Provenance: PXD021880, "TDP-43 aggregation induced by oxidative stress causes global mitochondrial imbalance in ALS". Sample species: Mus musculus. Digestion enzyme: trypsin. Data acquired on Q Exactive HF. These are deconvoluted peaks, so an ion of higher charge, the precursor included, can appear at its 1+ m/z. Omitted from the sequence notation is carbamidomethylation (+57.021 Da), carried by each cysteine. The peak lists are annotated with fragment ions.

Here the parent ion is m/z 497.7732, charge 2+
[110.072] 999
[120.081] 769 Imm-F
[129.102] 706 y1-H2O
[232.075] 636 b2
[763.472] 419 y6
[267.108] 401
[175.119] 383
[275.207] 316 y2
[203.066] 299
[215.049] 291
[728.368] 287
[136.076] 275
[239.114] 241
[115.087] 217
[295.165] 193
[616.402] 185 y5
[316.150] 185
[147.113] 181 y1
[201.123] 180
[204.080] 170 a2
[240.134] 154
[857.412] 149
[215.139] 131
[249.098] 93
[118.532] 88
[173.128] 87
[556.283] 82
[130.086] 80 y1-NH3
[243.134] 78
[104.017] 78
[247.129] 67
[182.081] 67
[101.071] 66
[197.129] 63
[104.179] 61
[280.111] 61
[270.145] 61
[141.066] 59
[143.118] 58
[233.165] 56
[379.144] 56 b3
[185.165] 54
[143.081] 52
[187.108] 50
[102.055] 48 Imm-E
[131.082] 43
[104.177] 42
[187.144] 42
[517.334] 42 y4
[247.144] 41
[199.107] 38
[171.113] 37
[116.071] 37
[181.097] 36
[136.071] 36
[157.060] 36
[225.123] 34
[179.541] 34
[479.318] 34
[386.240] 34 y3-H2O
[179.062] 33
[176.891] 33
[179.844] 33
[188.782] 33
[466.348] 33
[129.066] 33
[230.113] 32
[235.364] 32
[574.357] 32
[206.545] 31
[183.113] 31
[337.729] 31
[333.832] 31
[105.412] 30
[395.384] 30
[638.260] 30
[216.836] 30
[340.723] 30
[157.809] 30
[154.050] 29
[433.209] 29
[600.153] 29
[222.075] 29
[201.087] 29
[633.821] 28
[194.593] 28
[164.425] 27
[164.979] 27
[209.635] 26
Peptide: ACFVLEKK
Estimated confidence: strong
Lower-ranked matches: -
Molecular formula: C45H75N11O12S | Precursor error: +0.1 ppm | Matched intensity: 34% | Bond coverage: 5 of 7 | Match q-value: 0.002 | Precursor neutral mass: 993.532 Da | Order taken from the database: A1-C2, L5-E6